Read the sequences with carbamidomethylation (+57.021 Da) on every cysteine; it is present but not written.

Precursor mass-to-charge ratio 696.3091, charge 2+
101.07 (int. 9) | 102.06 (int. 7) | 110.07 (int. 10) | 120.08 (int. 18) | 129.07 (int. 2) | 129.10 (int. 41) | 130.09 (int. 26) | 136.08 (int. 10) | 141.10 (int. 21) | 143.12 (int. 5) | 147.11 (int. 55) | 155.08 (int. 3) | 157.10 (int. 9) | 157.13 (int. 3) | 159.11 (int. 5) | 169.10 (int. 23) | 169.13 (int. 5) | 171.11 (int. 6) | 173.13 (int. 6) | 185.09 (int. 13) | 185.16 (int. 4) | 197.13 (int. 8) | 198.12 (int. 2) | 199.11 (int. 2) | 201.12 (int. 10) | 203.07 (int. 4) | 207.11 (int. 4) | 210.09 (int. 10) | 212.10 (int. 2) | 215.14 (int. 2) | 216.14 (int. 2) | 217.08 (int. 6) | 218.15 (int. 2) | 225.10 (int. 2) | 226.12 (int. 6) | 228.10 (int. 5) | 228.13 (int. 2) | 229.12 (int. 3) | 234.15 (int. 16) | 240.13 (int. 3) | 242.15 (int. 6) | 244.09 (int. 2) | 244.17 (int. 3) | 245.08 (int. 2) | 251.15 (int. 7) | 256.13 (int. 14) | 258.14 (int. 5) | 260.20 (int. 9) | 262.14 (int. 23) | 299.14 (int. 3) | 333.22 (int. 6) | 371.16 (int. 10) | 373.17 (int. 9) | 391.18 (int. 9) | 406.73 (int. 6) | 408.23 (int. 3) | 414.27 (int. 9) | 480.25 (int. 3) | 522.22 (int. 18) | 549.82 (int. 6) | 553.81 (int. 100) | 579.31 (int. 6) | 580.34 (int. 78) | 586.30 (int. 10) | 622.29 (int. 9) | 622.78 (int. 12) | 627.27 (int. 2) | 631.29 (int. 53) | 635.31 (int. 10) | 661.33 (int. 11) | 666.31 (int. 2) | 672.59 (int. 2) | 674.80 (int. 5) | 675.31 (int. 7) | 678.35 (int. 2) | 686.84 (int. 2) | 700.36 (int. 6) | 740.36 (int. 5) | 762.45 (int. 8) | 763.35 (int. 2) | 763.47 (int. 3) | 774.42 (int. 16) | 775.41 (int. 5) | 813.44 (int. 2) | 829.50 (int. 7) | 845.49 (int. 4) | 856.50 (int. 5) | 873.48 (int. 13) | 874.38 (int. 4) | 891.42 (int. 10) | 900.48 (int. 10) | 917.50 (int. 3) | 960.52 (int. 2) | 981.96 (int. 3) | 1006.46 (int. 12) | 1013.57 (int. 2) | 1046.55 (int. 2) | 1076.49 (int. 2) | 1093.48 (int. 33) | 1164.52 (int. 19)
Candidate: (carb)-SPASDQQLMEDK
Match confidence: very strong, 99%
Alternative assignments: none close
Calculated mass: 1390.6035 Da
Mass error: +0.1 ppm
Explained intensity: 39%
Protein match: All-trans-retinol dehydrogenase [NAD(+)] ADH4 (ADH4, P08319)
Location: 121-132
Organism: Homo sapiens
Fragment ions:
imm. Q: 101.07
imm. E: 102.06
y1-H2O: 129.10
y1-NH3: 130.09
y1: 147.11
b2-H2O: 210.09
b2: 228.10
internal-PAS: 256.13
y2: 262.14
b3: 299.14
internal-PASD: 371.16
y3-H2O: 373.17
y3: 391.18
y4: 522.22
y11-H2O++: 622.29
y11-NH3++: 622.78
internal-PASDQQ: 627.27
y11++: 631.29
y5: 635.31
y7: 891.42
y8: 1006.46
y9: 1093.48
y10: 1164.52

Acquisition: The biological material was derived from Homo sapiens. Sample conditions: method: Q Exactive, LC-MS/MS. The proteins were cleaved with trypsin. Fragmentation = HCD.